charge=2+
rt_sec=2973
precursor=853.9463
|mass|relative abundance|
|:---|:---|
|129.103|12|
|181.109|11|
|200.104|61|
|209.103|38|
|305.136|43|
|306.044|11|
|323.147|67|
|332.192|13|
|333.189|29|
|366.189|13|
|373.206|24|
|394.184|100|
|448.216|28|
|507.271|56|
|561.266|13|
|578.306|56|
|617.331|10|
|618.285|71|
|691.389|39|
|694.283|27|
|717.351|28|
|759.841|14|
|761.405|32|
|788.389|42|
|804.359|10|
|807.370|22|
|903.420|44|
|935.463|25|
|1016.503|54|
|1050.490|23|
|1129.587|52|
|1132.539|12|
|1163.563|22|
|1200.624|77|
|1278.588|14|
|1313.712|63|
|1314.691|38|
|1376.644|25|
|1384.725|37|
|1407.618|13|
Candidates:
1. GQHALALLDAVGNDNAK (99%)
Modified residues: none
Bonds covered: 12 of 16
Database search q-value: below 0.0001
Protein match: Bifunctional protein GlmU (glmU, Q577Y2)
Residues: 181-197
Protein's organism: Brucella abortus
Order not shown by the fragments: G1-Q2, N13-D14, N15-K17
Fragment matches: 332.192 [y3 +NAK]; 561.266 [y5 +ND]; 618.285 [y6 +G]; 717.351 [y7 +V]; 788.389 [y8 +A]; 903.420 [y9 +D]; 1016.503 [y10 +L]; 1129.587 [y11 +L]; 1200.624 [y12 +A]; 1313.712 [y13 +L]; 761.405 [y15(2+) +HA]; 323.147 [b3 +GQH]; 394.184 [b4 +A]; 507.271 [b5 +L]; 578.306 [b6 +A]; 691.389 [b7 +L]; 129.103 [y1-H2O]; 305.136 [b3-H2O]; 366.189 [a4]; 181.109 [HA-CO internal]; 209.103 [HA internal]

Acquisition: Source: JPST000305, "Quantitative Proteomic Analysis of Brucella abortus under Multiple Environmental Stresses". Taxonomy: Brucella abortus. The sample was digested using trypsin. Spectra were acquired on Q Exactive.